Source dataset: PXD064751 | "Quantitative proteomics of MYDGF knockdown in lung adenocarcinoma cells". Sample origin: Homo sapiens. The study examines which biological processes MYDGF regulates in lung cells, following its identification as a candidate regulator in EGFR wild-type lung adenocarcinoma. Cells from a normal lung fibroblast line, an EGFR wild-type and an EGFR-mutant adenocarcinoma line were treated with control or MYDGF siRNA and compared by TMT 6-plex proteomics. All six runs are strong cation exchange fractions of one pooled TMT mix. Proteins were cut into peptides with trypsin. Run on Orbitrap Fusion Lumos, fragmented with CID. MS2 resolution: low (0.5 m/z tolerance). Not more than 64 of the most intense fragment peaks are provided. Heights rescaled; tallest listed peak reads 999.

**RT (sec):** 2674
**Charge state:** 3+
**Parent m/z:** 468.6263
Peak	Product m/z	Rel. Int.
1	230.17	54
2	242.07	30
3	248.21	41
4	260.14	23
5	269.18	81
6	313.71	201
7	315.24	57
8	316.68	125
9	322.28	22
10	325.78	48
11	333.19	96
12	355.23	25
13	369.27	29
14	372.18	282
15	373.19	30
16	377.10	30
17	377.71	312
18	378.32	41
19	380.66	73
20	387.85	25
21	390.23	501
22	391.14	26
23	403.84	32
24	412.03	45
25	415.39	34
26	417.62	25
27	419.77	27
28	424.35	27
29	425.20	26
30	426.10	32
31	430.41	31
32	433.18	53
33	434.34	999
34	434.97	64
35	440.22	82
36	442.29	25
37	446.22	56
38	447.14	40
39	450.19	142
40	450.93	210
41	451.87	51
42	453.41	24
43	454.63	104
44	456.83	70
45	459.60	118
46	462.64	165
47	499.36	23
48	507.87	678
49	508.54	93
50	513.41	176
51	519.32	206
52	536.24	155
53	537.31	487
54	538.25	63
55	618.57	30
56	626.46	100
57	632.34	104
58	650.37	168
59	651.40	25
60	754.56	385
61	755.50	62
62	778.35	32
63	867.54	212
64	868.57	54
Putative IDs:
* (tmt)-GILLQLFGGTR [0.99]
Modified residues: a TMT 6/10/11-plex tag on the N-terminus
Theoretical neutral mass: 1402.8499 Da
Error: +5.1 ppm
Share of listed intensity explained: 76%
Backbone bonds with an ion: 6 of 10
Order taken from the database: G1-L3, G9-R11
Matched peaks: 333.19 [y3+], 390.23 [y4+], 537.31 [y5+], 269.18 [y5++], 650.37 [y6+], 325.78 [y6++], 778.35 [y7+], 446.22 [y8++], 513.41 [b3+], 626.46 [b4+], 313.71 [b4++], 754.56 [b5+], 377.71 [b5++], 867.54 [b6+], 434.34 [b6++], 507.87 [b7++], 536.24 [b8++], 315.24 [y3-H2O+], 372.18 [y4-H2O+], 519.32 [y5-H2O+], 632.34 [y6-H2O+], 316.68 [y6-H2O++], 462.64 [parent-H2O+++], 391.14 [y4+ 13C], 538.25 [y5+ 13C], 651.40 [y6+ 13C], 755.50 [b5+ 13C], 868.57 [b6+ 13C]